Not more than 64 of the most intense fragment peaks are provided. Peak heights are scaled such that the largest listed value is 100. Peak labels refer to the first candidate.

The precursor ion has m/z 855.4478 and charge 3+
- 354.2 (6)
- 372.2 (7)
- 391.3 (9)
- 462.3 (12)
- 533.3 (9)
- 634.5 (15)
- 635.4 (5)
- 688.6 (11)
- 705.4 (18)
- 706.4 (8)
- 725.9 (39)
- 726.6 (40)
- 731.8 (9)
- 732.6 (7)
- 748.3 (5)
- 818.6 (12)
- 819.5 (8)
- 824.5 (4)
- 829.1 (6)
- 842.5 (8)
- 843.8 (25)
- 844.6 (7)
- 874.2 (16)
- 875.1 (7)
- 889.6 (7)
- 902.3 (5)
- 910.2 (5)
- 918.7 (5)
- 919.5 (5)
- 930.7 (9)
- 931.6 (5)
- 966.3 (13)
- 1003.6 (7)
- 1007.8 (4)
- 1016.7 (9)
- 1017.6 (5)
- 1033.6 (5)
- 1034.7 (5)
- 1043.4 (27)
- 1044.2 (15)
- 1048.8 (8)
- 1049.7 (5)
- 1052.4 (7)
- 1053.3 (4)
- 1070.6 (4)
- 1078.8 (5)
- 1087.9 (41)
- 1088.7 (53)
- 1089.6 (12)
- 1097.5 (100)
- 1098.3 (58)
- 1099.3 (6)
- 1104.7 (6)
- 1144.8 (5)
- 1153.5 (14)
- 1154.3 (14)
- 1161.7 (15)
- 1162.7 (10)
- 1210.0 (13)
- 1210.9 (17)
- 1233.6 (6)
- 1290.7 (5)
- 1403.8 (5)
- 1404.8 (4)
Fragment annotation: 1097.5 -> y21++; 1087.9 -> b21++; 705.4 -> y7+; 874.2 -> b16++; 634.5 -> y6+; 1161.7 -> y12+; 1153.5 -> b22++ or y22++; 966.3 -> b18++; 1210.0 -> b23++ or y23-NH3++; 462.3 -> y4+; 818.6 -> y8+; 1162.7 -> y12+ M+1; 533.3 -> y5+; 391.3 -> y3+; 1016.7 -> b19++; 930.7 -> b17++; 1048.8 -> y20++; 842.5 -> b7+; 706.4 -> y7+ M+1; 372.2 -> b3+; 1003.6 -> y10+; 889.6 -> y9+; 1104.7 -> y11+; 354.2 -> b3-H2O+; 1233.6 -> b10+; 918.7 -> y18++; 635.4 -> y6+ M+1; 1290.7 -> b11+; 1403.8 -> b12+; 1070.6 -> b9+; 1404.8 -> b12+ M+1; 824.5 -> b7-H2O+
Candidates, best first:
1) EEIPPYIEVYGLGTNALATAAMLK, probability 99%
PTMs: none
Chemical formula: C117H186N26O36S
Mass error: -1.1 ppm
Matched intensity: 49%
Cleavages seen: 17 of 23
Precursor neutral mass: 2563.322 Da
Residues the ladder does not order: E1-I3, P5-Y6, E8-V9, M22-K24

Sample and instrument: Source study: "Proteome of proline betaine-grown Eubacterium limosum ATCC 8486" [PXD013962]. organism=Eubacterium limosum. Sample conditions: strain: ATCC 8486; material: cells; medium: defined medium with 50 mM proline betaine; treatment: growth substrate proline betaine. Proteins were subjected to digestion with trypsin. Acquisition was done on Orbitrap Fusion. The fragment scans are low resolution (about ±0.5 m/z).